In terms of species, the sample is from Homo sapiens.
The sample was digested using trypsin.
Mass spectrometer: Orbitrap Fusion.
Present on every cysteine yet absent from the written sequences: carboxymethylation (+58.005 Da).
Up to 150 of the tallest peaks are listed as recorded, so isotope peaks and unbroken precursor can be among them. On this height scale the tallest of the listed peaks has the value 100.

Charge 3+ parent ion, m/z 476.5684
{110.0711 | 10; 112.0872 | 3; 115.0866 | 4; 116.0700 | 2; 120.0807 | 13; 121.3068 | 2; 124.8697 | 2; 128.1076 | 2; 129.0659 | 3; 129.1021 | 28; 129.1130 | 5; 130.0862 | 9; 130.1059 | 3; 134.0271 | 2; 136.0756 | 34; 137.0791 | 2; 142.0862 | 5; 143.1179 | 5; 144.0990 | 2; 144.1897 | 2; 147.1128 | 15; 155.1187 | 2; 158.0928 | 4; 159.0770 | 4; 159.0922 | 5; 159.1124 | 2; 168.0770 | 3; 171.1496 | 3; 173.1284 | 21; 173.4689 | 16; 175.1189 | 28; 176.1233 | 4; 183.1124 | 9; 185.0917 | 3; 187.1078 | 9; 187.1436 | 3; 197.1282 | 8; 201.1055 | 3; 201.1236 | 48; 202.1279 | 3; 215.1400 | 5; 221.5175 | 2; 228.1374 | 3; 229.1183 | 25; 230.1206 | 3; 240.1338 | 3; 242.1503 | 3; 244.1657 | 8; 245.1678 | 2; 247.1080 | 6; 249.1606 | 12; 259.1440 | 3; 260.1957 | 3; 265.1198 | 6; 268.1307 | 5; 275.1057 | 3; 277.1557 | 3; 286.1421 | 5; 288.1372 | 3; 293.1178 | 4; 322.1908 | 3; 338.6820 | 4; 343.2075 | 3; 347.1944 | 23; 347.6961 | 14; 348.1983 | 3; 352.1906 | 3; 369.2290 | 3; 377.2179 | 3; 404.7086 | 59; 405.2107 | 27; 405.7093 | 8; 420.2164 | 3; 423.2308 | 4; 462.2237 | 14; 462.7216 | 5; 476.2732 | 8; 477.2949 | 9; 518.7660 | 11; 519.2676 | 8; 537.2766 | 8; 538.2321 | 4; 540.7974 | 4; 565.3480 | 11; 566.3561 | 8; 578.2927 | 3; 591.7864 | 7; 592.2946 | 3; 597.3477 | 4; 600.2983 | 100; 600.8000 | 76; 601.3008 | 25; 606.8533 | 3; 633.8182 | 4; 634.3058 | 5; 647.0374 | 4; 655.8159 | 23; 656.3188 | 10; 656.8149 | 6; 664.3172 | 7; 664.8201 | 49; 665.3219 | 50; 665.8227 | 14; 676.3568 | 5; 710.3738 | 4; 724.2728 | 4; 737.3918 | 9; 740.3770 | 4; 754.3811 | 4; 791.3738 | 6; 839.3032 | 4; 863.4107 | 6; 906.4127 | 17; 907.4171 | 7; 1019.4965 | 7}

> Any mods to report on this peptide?
Nope.

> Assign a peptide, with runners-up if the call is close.
VEYLDDRNTFR (prob. 0.99)

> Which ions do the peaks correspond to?
112.09: Imm-R-NH3
120.08: Imm-F
129.11: Imm-R
136.08: Imm-Y
137.08: Imm-Y 13C
158.09: y1-NH3
175.12: y1
176.12: y1 13C
201.12: a2
202.13: a2 13C
229.12: b2
230.12: b2 13C
249.16: internal-YL-CO
277.16: internal-YL
322.19: y2
338.68: y5-NH3^2
347.19: y5^2
347.70: y5^2 13C
348.20: y5^2 13C2
404.71: y6^2
405.21: y6^2 13C
405.71: y6^2 13C2
423.23: y3
462.22: y7^2
462.72: y7^2 13C
518.77: y8^2
519.27: y4-H2O
537.28: y4
591.79: y9-NH3^2
600.30: y9^2
600.80: y9^2 13C
601.30: y9^2 13C2
655.82: y10-H2O^2
656.32: y10-H2O^2 13C
656.81: y10-H2O^2 13C2
664.82: y10^2
665.32: y10^2 13C
665.82: y10^2 13C2
676.36: y5-NH3
791.37: y6-NH3
906.41: y7-NH3
907.42: y7-NH3 13C
1019.50: y8-NH3

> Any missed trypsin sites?
Missed cleavages: 1; C-terminal to R7.

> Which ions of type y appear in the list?
y1, y2, y3, y4, y5, y6, y7, y8, y9 and y10.

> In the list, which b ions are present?
b2.